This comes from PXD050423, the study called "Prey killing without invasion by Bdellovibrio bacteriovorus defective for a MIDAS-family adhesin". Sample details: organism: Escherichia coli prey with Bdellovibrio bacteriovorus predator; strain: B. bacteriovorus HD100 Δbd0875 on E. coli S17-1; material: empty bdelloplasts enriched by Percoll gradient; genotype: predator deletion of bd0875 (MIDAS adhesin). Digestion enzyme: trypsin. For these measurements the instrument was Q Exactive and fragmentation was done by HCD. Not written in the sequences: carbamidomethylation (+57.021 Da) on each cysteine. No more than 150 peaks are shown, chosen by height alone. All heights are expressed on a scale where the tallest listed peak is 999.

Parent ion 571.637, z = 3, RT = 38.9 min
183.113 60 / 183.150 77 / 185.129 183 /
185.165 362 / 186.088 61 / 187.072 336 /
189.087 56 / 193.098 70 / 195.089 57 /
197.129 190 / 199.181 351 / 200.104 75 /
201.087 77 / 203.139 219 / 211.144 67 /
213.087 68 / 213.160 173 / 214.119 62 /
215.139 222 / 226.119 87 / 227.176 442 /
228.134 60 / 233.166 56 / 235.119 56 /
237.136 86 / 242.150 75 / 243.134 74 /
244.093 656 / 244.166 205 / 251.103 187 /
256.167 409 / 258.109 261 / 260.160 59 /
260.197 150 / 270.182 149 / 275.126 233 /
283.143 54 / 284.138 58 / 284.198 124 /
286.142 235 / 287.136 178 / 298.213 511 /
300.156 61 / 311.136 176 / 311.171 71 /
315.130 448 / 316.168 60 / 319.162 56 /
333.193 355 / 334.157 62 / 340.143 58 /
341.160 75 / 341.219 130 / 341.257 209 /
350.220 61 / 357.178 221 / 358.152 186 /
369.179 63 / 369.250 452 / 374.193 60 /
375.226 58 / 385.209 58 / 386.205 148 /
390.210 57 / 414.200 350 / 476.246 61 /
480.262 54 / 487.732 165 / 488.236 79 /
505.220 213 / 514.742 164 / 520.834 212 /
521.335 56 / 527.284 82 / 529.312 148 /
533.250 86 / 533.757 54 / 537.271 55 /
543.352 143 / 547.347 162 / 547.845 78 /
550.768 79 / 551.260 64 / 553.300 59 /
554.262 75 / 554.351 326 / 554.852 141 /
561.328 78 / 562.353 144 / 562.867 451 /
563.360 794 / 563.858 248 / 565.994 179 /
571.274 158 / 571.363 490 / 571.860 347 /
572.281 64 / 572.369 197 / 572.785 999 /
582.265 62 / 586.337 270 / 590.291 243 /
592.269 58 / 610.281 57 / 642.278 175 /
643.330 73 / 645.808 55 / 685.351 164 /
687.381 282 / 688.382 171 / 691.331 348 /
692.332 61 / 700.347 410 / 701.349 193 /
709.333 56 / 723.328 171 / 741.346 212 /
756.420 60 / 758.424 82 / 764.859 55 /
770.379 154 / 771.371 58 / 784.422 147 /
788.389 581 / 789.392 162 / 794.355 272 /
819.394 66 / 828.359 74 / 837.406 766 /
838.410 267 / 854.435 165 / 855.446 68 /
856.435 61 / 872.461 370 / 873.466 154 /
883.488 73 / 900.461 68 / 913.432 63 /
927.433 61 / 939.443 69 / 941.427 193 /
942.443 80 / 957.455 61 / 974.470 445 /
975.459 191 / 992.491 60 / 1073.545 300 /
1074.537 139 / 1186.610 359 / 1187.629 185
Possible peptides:
1) LGADAVIVHHGYFWK, probability 0.99
Mods: none; Elemental formula: C83H117N21O19; Share of listed intensity explained: 14%; Neutral mass: 1711.889 Da
Explained peaks:
- 333.19: y2 +WK
- 480.26: y3 +F
- 643.33: y4 +Y
- 700.35: y5 +G
- 837.41: y6 +H
- 974.47: y7 +H
- 487.73: y7^2
- 537.27: y8^2 +V
- 1186.61: y9 +I
- 242.15: b3 +LGA
- 357.18: b4 +D
- 527.28: b6 +AV
- 316.17: y2-NH3
- 488.24: y7^2 M+1
- 701.35: y5 M+1
- 838.41: y6 M+1